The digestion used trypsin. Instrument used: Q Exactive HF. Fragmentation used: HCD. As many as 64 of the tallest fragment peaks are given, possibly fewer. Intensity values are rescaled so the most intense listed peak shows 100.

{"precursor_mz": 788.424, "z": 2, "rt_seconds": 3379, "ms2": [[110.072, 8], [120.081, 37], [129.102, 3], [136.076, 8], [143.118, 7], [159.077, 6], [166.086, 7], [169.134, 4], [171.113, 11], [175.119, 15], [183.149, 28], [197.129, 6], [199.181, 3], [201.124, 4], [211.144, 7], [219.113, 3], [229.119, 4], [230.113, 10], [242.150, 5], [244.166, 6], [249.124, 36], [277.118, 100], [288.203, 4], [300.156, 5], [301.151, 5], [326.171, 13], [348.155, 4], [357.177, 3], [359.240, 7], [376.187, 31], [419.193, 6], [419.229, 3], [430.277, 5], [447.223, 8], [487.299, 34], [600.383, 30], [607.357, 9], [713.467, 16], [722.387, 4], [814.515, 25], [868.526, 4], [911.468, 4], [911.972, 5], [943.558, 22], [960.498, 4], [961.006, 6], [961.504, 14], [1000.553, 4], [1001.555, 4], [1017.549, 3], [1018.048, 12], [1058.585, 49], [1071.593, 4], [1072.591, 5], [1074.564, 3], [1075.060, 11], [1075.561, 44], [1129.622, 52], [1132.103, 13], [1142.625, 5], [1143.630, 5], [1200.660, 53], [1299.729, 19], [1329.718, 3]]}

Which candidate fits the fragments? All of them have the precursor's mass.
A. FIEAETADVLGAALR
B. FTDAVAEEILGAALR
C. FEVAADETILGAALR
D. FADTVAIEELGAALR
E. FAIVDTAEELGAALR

Answer: C, FEVAADETILGAALR. b and y ions with a match: 6 for A, 8 for B, 16 for C, 7 for D and 7 for E.

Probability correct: 99%
Fragment assignments: 120.081: imm(F), 143.118: int(VA-CO), 171.113: int(VA), 175.119: y_1, 201.124: int(EV-CO), 229.119: int(EV), 242.150: int(VAA), 249.124: a_2, 277.118: b_2, 288.203: y_2, 300.156: int(EVA), 357.177: int(VAAD), 359.240: y_3, 376.187: b_3, 419.229: a_4, 430.277: y_4, 447.223: b_4, 487.299: y_5, 600.383: y_6, 713.467: y_7, 814.515: y_8, 943.558: y_9, 1058.585: y_10, 1129.622: y_11, 1200.660: y_12, 1299.729: y_13